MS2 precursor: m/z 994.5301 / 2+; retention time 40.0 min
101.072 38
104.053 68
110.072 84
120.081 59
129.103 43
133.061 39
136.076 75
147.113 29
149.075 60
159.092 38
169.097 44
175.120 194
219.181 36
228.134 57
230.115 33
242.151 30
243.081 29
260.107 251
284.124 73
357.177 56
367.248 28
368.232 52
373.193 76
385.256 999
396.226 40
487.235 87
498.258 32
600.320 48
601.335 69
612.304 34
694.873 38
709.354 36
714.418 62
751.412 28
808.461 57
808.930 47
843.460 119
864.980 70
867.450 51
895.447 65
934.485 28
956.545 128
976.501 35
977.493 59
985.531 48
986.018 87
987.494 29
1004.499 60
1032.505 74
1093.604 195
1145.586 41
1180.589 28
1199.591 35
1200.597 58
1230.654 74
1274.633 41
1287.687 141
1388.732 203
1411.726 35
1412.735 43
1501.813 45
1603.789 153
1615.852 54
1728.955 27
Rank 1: MQLNITGHHIEITDPLR
Estimated probability: 0.90
Formula: C86H142N26O26S
Precursor error: +7.4 ppm
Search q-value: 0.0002
Residues the ladder does not order: M1-Q2, T13-D14, P15-L16
Peak annotations:
ion	m/z
y3	385.26
b2	260.11
y12	1388.73
y9	1093.60
y1	175.12
b14	1603.79
y11	1287.69
y8	956.55
y7	843.46
b4	487.24
precursor-17(2+)	986.02
imm H	110.07
b3	373.19
b9	1032.51
y10	1230.65
y15(2+)	864.98
y5	601.34
imm M	104.05
b8	895.45
y6	714.42
internal-LN	228.13
y14	1615.85
y3-17	368.23
a8	867.45
b5	600.32
precursor-18(2+)	985.53
y13	1501.81
b11	1274.63
b10	1145.59
y12(2+)	694.87
imm Q	101.07
internal-QL	242.15
b2-17	243.08
y3-18	367.25
y13(2+)	751.41
y15	1728.96

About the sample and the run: The digest was prepared with trypsin. For these measurements the instrument was Q Exactive.